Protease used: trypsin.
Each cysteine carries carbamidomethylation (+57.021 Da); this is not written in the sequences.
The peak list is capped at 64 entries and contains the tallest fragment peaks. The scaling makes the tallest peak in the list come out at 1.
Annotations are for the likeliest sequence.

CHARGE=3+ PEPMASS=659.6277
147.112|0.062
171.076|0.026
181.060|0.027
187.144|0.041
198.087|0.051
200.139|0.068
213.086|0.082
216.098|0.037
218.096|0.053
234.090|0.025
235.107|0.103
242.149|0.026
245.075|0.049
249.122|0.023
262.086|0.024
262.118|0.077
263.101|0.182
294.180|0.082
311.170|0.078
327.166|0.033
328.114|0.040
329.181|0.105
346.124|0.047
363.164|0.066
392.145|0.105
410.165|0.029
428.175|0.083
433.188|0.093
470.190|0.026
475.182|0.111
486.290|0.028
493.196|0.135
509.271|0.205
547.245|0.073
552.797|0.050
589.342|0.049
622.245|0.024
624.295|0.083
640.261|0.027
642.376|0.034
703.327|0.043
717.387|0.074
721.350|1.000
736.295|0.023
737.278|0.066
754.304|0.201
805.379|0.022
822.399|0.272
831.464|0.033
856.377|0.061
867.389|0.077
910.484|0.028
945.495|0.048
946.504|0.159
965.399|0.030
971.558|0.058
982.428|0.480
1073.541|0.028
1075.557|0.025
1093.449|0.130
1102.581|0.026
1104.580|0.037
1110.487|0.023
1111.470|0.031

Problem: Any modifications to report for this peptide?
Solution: No, there is none to report.

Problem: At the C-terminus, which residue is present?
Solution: K, lysine.

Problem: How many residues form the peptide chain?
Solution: 16 residues long.

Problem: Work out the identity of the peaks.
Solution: 147.112 [y1]; 294.180 [y2]; 509.271 [y4]; 624.295 [y5]; 721.350 [y6]; 822.399 [y7]; 982.428 [y8]; 1110.487 [y9]; 263.101 [b2]; 392.145 [b3]; 493.196 [b4]; 640.261 [b5]; 754.304 [b6]; 867.389 [b7]; 805.379 [y7-NH3]; 965.399 [y8-NH3]; 475.182 [b4-H2O]; 622.245 [b5-H2O]; 736.295 [b6-H2O]; 737.278 [b6-NH3]; 235.107 [a2]; 198.087 [internal-SQ-H2O]; 213.086 [internal-PD]; 216.098 [internal-SQ]; 234.090 [internal-CT-CO]; 242.149 [internal-IQ]; 245.075 [internal-DE]; 249.122 [internal-TF]; 262.086 [internal-CT]; 262.118 [internal-FN]; 328.114 [internal-DET-H2O]; 346.124 [internal-DET]; 363.164 [internal-TFN]; 428.175 [internal-PDSQ]

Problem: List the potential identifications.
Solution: FDETFNIQCTPDSQFK [0.99]

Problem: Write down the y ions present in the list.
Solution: y1, y2, y4, y5, y6, y7, y8 and y9.